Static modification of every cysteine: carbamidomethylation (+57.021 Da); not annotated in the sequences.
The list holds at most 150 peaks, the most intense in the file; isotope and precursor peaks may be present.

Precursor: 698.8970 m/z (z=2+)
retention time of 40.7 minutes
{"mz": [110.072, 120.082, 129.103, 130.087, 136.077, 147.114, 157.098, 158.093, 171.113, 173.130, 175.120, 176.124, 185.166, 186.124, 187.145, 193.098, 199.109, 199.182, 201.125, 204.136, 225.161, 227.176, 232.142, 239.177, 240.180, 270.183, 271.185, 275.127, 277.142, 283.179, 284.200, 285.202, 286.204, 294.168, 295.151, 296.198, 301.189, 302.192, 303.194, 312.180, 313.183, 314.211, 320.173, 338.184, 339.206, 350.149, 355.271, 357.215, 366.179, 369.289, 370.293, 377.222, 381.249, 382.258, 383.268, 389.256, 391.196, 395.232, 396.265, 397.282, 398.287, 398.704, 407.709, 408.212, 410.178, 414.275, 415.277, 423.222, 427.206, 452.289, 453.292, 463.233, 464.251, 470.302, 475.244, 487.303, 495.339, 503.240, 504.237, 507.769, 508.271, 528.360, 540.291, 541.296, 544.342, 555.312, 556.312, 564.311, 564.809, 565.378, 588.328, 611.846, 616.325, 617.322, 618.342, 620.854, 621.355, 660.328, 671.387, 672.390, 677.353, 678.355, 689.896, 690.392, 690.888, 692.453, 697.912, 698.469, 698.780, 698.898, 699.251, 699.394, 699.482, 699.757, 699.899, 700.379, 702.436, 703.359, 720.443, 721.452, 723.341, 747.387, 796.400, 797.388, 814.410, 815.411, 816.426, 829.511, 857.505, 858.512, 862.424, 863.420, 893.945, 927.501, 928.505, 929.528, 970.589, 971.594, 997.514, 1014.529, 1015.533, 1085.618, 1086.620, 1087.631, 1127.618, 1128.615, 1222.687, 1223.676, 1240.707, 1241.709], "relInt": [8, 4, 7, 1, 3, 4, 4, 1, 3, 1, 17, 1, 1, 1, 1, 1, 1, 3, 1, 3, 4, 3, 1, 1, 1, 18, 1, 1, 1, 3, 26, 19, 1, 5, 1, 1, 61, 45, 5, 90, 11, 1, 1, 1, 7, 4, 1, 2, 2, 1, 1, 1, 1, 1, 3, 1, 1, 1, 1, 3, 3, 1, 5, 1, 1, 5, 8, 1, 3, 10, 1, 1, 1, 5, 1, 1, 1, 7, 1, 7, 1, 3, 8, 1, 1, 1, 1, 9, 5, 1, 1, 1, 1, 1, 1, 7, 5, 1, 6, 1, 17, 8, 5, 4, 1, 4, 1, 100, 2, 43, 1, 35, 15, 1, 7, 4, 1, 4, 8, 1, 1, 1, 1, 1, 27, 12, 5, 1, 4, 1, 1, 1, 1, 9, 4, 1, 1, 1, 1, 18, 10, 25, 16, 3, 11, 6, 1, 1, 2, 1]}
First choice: GVILSIHHLDHR
Conf.: near certain
PTMs: none; Mass error: +4.2 ppm; Share of listed intensity explained: 59%; Backbone bonds with an ion: 10 of 11; Source protein: Protein kinase C-binding protein NELL2 (NELL2, Q99435); Precursor neutral mass: 1395.779 Da
Interpreted peaks: y2+ at 312.180, p++ at 698.898, p++ iso1 at 699.394, y6+ at 814.410, b10+ at 1085.618, b3+ at 270.183, y8+ at 1014.529, y5+ at 677.353, y1+ at 175.120, b10+ iso1 at 1086.620, y6+ iso1 at 815.411, y2+ iso1 at 313.183, y9+ at 1127.618, b5-H2O+ at 452.289, y8+ iso1 at 1015.533, y7+ at 927.501, y9++ at 564.311, imm(H) at 110.072, b7+ at 720.443, y5+ iso1 at 678.355, y4+ at 540.291, p++ iso2 at 699.899, a2+ at 129.103, internal HHLD at 503.240, y8++ at 507.769, y10++ at 620.854, y9+ iso1 at 1128.615, y6++ at 407.709, p-H2O++ at 689.896, b5+ at 470.302, y10++ iso1 at 621.355, y9++ iso1 at 564.809, y2-H2O+ at 294.168, p-H2O++ iso1 at 690.392, b8+ at 857.505, y7+ iso1 at 928.505, b2+ at 157.098, a7+ at 692.453, y3+ at 427.206, b4+ at 383.268, b10+ iso2 at 1087.631, internal IL-CO at 199.182, internal IL at 227.176, internal HLD at 366.179, y10+ at 1240.707, b11+ at 1222.687, b9+ at 970.589, y2-NH3+ at 295.151, b3+ iso1 at 271.185, a8+ at 829.511, y10+ iso1 at 1241.709, b6-H2O+ at 565.378, y7++ at 464.251, b5-H2O+ iso1 at 453.292, b7+ iso1 at 721.452, b9+ iso1 at 971.594, y8++ iso1 at 508.271, y6-NH3+ at 797.388, internal ILS-H2O at 296.198, internal HH at 275.127, y4+ iso1 at 541.296, b8+ iso1 at 858.512, y6-H2O+ at 796.400, internal LS-CO at 173.130, y5-NH3+ at 660.328, y6++ iso1 at 408.212, p-H2O++ iso2 at 690.888, internal ILS at 314.211, b7-H2O+ at 702.436, y6-H2O++ at 398.704, y1-NH3+ at 158.093, y1+ iso1 at 176.124, internal LS at 201.125, y3-NH3+ at 410.178, b11++ at 611.846, internal SIH-H2O at 320.173, internal SIHH at 475.244, a4+ at 355.271, internal SIH at 338.184

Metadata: The biological source of the sample is Homo sapiens. Ions fragmented via HCD.